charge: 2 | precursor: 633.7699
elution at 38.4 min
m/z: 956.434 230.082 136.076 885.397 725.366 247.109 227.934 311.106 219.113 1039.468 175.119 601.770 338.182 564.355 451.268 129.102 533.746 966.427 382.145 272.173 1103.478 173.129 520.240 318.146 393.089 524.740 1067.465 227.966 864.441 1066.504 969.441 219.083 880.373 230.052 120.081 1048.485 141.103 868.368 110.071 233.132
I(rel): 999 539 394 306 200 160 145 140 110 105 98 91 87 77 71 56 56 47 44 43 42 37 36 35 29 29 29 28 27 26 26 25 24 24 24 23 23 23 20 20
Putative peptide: unknown
Precursor neutral mass: 1265.525 Da

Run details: Species in the dataset: Mus musculus and Heterocephalus glaber. Sample conditions: extract: in-gel tryptic digest. Peptides were produced with trypsin as the protease. The fragmentation method was HCD, and the measurements were made on Orbitrap Exploris 480.